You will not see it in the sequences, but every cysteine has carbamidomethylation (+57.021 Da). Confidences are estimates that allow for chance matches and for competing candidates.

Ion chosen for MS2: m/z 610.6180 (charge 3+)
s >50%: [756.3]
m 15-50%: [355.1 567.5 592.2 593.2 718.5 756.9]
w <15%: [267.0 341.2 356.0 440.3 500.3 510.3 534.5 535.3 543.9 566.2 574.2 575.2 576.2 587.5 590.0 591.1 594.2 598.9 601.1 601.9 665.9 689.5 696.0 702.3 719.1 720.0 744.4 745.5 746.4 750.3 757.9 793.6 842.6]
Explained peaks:
341.2,y(3)
440.3,y(4)
587.5,y(5)
702.3,y(6)
543.9,y(10)(2+)
744.4,b(6)
500.3,b(9)(2+)
696.0,b(12)(2+)
745.5,b(13)(2+)
793.6,y(14)-18(2+)
Best hit: LLCEDLPGTEDFVGHQ
Match confidence: 90%
Competing matches: n/a
Modifications: only the fixed ones
Calculated mass: 1828.8302 Da
Mass error: +1.1 ppm
Matched intensity: 14%
Bond coverage: 6 of 15
Protein match: Beta-2 adrenergic receptor (ADRB2, A0A0D9SEC3)
Location: 378-393
Observed mass: 1828.832 Da
Cleavage: one end was not made by the enzyme

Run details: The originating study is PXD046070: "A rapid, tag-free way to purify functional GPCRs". The sample material stems from Chlorocebus aethiops. A tag-free affinity method uses the G-protein alpha C-terminal peptide coupled to a resin to purify active GPCRs such as rhodopsin and the beta2 adrenergic receptor. Purified beta2AR-1D4 fractions were run on a gel, and two gel bands (the receptor band and a 75 kDa band) were excised and identified by mass spectrometry. Experimental condition: material: affinity-purified beta2 adrenergic receptor fractions, gel band; treatment: Galpha C-terminal peptide affinity purification. The digest was prepared with trypsin. Mass spectrometer: Orbitrap Fusion. Fragmentation method: CID. Fragment masses are of low resolution, good to about 0.5 m/z.